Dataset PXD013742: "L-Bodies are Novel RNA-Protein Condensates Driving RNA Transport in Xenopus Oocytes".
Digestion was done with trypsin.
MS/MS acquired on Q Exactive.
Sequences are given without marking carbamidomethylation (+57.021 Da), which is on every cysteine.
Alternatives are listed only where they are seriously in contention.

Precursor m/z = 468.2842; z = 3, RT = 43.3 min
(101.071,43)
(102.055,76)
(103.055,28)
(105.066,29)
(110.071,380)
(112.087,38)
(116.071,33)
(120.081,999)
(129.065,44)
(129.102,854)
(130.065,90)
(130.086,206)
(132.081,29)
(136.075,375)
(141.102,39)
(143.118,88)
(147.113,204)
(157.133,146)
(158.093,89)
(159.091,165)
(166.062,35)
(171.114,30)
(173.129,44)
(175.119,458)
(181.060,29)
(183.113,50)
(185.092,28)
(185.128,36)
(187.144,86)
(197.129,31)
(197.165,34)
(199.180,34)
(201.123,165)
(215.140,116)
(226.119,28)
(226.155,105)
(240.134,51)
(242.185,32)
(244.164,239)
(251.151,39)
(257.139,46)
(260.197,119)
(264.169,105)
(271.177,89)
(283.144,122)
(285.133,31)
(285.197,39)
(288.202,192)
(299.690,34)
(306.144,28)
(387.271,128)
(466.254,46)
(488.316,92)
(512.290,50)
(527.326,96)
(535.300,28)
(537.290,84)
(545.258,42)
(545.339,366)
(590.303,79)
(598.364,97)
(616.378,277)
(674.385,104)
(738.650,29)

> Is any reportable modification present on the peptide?
No, there is none to report.

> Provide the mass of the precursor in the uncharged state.
Result 1401.831 Da; calc: (m/z − 1.00728) × 3.

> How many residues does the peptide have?
13 residues.

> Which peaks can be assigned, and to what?
y1 at 175.119; y2 at 288.202; y3 at 387.271; y4 at 488.316; y5 at 545.339; y6 at 616.378; b2 at 242.185; b6 at 674.385; y1-17 at 158.093; y2-17 at 271.177; y5-18 at 527.326; y5-18^2 at 264.169; y6-18 at 598.364; y6-18^2 at 299.690; imm E at 102.055; imm R-17 at 112.087; imm F at 120.081

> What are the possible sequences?
  LKEVFGIAGTVLR 98%